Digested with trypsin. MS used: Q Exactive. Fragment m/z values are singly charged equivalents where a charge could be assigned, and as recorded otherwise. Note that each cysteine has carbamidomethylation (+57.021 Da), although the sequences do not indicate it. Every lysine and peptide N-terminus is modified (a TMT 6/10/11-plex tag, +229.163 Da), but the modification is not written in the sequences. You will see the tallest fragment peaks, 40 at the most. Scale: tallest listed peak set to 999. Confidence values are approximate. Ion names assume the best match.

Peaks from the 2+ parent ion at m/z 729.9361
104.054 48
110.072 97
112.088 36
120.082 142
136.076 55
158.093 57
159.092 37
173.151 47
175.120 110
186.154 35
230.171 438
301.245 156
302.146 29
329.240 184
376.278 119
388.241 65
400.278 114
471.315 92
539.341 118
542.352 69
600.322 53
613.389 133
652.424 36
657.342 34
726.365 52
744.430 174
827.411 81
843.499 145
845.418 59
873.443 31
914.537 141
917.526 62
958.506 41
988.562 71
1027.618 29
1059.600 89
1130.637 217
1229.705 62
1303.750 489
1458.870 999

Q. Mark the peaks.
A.
prec	1458.870
cleaved tag	230.171
y_12	1130.637
b_1	329.240
b_6	744.430
a_1	301.245
b_7	843.499
b_8	914.537
b_5	613.389
b_2	400.278
y_1	175.120
b_3	471.315
y_11	1059.600
y_10	988.562
b_4	542.352
y_9	917.526
y_1-NH3	158.093
imm M	104.054
imm R-NH3	112.088
b_9	1027.618
y_3-NH3	302.146

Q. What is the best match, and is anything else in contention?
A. VAAAAMVALLSGR
Probability: 99%

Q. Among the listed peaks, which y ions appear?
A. y1, y9, y10, y11 and y12.